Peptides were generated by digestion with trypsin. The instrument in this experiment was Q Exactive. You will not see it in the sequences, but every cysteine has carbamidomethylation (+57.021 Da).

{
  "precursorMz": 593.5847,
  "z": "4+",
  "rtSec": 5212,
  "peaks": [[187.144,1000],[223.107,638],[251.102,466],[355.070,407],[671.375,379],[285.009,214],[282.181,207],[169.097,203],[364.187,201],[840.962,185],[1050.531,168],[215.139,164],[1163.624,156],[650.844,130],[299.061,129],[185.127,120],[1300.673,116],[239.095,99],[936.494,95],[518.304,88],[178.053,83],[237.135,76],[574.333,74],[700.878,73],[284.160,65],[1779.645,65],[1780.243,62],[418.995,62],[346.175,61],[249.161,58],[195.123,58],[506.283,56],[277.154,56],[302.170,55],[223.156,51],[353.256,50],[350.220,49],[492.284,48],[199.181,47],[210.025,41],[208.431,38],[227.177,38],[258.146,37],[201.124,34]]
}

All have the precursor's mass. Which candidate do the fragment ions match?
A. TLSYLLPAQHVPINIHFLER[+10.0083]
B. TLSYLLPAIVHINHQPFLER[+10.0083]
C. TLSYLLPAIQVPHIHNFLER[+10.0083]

Choice B, TLSYLLPAIVHINHQPFLER[+10.0083]. The b and y ion matches total 5 for A, 10 for B and 5 for C.

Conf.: confident, 99%
Labelled peaks: y1 at 185.127, y5 at 671.375, y7 at 936.494, y8 at 1050.531, y9 at 1163.624, y10 at 1300.673, y10²⁺ at 650.844, y14²⁺ at 840.962, b2 at 215.139, b3 at 302.170, b3-H2O at 284.160, a2 at 187.144, int(PA) at 169.097, int(LL-CO) at 199.181, int(LS) at 201.124, int(SY-CO) at 223.107, int(LL) at 227.177, int(VH) at 237.135, int(YL-CO) at 249.161, int(SY) at 251.102, int(YL) at 277.154, int(LPA) at 282.181, int(LSY-H2O) at 346.175, int(IVH) at 350.220, int(LSY) at 364.187